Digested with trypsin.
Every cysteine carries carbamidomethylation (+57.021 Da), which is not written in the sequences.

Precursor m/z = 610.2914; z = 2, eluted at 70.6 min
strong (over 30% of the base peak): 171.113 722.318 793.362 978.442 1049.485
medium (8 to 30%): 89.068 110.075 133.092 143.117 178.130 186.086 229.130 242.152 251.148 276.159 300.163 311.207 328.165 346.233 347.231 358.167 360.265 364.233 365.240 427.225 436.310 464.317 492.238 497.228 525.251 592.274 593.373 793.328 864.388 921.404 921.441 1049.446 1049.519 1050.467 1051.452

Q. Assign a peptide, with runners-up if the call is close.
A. AVAGGATAESEEK
Match confidence: 0.98
Next best: nothing close

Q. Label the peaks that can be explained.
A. 1049.485 is y(11); 978.442 is y(10); 793.362 is y(7); 171.113 is b(2); 921.404 is y(9); 143.117 is a(2); 242.152 is b(3); 492.238 is y(4); 276.159 is y(2); 427.225 is b(6); 864.388 is y(8); 525.251 is y(11) 2+

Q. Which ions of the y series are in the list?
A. y2, y4, y7, y8, y9, y10 and y11.